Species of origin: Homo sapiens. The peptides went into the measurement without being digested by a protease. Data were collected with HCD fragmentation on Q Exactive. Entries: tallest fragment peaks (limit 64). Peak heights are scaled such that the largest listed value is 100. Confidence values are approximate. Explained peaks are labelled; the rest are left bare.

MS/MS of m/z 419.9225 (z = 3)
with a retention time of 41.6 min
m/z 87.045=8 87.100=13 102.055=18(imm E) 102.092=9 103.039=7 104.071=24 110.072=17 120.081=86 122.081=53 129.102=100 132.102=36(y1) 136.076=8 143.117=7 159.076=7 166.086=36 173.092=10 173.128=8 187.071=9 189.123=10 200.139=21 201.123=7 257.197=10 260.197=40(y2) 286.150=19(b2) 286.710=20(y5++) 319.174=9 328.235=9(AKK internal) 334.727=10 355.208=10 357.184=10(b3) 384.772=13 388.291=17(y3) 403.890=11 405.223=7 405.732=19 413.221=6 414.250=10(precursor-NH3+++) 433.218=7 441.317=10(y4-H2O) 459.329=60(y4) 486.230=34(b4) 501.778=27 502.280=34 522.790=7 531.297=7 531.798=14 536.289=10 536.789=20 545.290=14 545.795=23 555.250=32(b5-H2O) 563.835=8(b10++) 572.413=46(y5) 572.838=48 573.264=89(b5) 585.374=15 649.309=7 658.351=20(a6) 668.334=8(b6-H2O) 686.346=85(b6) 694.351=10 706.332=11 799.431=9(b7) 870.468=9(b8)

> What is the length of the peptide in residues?
11 residues.

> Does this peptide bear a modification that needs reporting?
Modifications to report: none.

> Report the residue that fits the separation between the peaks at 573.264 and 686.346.
Gap: 113.082 | Match: leucine or isoleucine (L/I) | Residue mass: 113.084

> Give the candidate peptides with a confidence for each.
REAESLIAKKI
Confidence: firm, 99%

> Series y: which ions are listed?
y1, y2, y3, y4 and y5.